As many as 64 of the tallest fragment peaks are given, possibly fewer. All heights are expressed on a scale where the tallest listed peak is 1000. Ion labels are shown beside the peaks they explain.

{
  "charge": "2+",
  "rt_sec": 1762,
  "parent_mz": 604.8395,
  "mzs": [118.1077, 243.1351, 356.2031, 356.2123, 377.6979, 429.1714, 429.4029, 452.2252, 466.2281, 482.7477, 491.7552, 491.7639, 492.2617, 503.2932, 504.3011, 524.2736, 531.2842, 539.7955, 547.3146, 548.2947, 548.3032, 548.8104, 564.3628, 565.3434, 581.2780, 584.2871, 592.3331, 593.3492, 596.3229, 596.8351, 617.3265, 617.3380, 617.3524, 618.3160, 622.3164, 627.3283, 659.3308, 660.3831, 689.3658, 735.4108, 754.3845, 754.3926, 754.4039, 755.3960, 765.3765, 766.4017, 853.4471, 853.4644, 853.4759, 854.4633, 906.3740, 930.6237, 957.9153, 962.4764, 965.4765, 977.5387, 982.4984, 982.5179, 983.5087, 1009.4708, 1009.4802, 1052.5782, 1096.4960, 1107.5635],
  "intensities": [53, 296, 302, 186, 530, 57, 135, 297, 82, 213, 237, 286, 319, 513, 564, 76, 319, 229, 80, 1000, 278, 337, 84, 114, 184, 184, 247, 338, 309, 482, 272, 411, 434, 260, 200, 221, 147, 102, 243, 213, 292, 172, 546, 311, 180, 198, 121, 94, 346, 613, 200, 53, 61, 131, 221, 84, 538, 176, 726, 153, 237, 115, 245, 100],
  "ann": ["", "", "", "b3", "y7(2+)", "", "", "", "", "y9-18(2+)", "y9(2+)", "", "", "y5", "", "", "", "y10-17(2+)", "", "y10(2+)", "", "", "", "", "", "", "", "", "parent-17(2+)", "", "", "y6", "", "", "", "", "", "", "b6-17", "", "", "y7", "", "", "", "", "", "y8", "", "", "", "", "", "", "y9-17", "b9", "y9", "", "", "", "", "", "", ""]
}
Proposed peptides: {"ILEVHNGLTGR": "confident, 99%"}
Monoisotopic mass: 1207.6673 Da
Error: -2.4 ppm
Share of listed intensity explained: 30%
Backbone bonds with an ion: 7 of 10
From protein: phosphoenolpyruvate mutase (NEF87_004219, A0ABY6HWM8)
Position in protein: 160-170
Neutral mass: 1207.664 Da
Stretches of unproven order: G7-T9, G10-R11

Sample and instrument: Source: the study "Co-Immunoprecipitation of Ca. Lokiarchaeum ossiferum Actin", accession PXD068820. The sample is from Candidatus Lokiarchaeum ossiferum. Cleaved with trypsin. Run on timsTOF HT.